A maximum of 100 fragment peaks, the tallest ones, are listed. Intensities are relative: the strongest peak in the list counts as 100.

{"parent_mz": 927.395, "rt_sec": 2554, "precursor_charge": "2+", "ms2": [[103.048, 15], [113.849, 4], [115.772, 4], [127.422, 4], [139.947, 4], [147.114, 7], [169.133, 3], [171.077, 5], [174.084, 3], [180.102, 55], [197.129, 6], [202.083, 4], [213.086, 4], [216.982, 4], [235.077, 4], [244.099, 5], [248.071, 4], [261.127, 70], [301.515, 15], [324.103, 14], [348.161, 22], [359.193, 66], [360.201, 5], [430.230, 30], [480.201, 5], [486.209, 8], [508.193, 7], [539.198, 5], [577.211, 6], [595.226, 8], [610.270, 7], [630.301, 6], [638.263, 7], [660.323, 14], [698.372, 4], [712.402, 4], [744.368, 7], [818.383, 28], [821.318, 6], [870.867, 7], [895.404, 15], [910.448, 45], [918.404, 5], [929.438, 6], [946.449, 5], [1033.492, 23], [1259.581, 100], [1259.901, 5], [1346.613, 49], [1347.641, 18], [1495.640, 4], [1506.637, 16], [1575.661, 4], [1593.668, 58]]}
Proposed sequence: IM[Oxidation]SC[Carbamidomethyl]SPESQGTTEAPDK (confidence 0.99)
Modifications: oxidation on M2 and carbamidomethylation on C4 | Formula: C73H120N20O32S2 | Backbone bonds with an ion: 12 of 16 | Measured neutral mass: 1852.775 Da
Marked peaks:
y_1: 147.114
y_3: 359.193
y_4: 430.230
y_6: 660.323
y_8: 818.383
y_9: 946.449
y_10: 1033.492
y_12: 1259.581
y_12 2+: 630.301
y_13: 1346.613
y_14: 1506.637
y_15: 1593.668
y_16 2+: 870.867
b_2: 261.127
b_3: 348.161
b_4: 508.193
b_5: 595.226
b_7: 821.318
y_9-NH3: 929.438
b_2-CH4SO: 197.129
b_5-H2O: 577.211
b_15-NH3: 1575.661
prec-CH4SO 2+: 895.404
prec-H2O 2+: 918.404
internal PD: 213.086
internal M[Oxidation]S: 235.077
internal SC[Carbamidomethyl]: 248.071

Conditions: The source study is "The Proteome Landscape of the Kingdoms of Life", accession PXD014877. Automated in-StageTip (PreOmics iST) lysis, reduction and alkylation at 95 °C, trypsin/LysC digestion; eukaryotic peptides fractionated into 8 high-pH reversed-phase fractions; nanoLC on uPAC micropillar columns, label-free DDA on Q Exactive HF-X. Conditions of this sample: organism: Gallus gallus; fraction: high-pH fraction 7. Peptides were produced with trypsin as the protease. The peptide ions were fragmented by HCD.